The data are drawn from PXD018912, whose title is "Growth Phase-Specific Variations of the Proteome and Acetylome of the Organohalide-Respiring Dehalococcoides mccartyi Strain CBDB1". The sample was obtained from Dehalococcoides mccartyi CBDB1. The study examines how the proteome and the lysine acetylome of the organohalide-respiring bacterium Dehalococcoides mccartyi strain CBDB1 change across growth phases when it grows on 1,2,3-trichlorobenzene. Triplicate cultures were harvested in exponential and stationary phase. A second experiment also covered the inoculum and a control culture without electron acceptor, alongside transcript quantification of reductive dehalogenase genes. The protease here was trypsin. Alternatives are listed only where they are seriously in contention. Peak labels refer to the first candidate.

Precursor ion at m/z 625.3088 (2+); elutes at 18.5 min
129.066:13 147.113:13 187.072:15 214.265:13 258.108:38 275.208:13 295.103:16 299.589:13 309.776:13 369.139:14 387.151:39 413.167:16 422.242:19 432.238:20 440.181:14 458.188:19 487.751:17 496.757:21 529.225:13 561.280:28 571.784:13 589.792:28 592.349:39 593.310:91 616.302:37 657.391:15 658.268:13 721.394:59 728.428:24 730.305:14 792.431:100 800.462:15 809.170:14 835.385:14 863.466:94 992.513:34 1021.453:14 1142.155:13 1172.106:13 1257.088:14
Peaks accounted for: {"147.113": "y1 +K", "275.208": "y2 +K", "422.242": "y3 +M(ox)", "592.349": "y5 +AV", "721.394": "y6 +E", "792.431": "y7 +A", "863.466": "y8 +A", "432.238": "y8^2+", "992.513": "y9 +E", "496.757": "y9^2+", "561.280": "y10^2+ +E", "589.792": "y11^2+ +G", "129.066": "b2 +AG", "258.108": "b3 +E", "387.151": "b4 +E", "458.188": "b5 +A", "529.225": "b6 +A", "658.268": "b7 +E", "657.391": "y6-64", "728.428": "y7-64", "487.751": "y9-18^2+", "369.139": "b4-18", "440.181": "b5-18", "593.310": "prec-64^2+", "616.302": "prec-18^2+", "187.072": "internal-GE"}
First choice: AGEEAAEAVM(ox)KK 99%
Intensity explained: 81% | Backbone bonds with an ion: 10 of 11 | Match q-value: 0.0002 | Neutral mass: 1248.603 Da | Residues the ladder does not order: A8-V9